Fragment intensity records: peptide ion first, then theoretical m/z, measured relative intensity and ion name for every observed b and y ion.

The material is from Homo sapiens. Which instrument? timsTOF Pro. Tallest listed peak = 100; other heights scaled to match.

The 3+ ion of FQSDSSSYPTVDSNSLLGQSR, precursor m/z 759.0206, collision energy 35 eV
262.151 | 20% = y2
276.134 | 11% = b2
337.203 | 32% = y6^2+
363.166 | 17% = b3
390.210 | 46% = y3
437.741 | 28% = y8^2+
447.231 | 82% = y4
478.193 | 15% = b4
560.315 | 100% = y5
565.225 | 19% = b5
588.304 | 25% = y11^2+
638.828 | 27% = y12^2+
652.257 | 39% = b6
673.399 | 56% = y6
687.355 | 65% = y13^2+
739.289 | 12% = b7
760.431 | 36% = y7
768.886 | 18% = y14^2+
874.474 | 27% = y8
899.434 | 20% = y17^2+
902.353 | 29% = b8
961.506 | 28% = y9
999.405 | 7% = b9
1000.464 | 17% = y19^2+
1076.533 | 21% = y10
1100.453 | 14% = b10
1175.601 | 14% = y11
1199.521 | 7% = b11
1276.649 | 20% = y12
1373.702 | 17% = y13
1602.655 | 11% = b15

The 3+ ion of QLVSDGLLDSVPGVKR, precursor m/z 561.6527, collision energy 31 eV
371.732 | 34% = y7^2+
429.246 | 53% = y8^2+
556.357 | 100% = y5
600.299 | 32% = b6
628.354 | 53% = y12^2+
713.383 | 58% = b7
721.404 | 6% = y14^2+
742.457 | 43% = y7
857.484 | 23% = y8
970.568 | 29% = y9

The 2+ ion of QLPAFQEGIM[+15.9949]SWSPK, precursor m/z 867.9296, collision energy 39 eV
242.150 | 52% = b2
244.166 | 73% = y2
331.198 | 100% = y3
339.203 | 81% = b3
410.240 | 57% = b4
557.308 | 48% = b5
604.309 | 44% = y5
751.344 | 80% = y6
864.428 | 99% = y7
921.450 | 39% = y8
984.515 | 46% = b9
1050.492 | 51% = y9
1178.551 | 9% = y10
1493.709 | 20% = y13

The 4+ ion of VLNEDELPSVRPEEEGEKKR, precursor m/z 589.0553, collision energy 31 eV
373.711 | 52% = y6^2+
431.309 | 34% = y3
560.352 | 30% = y4
617.373 | 25% = y5
722.381 | 46% = y12^2+
746.416 | 24% = y6
770.908 | 100% = y13^2+
827.450 | 90% = y14^2+
891.971 | 61% = y15^2+
949.484 | 76% = y16^2+
1004.501 | 28% = y8
1014.006 | 49% = y17^2+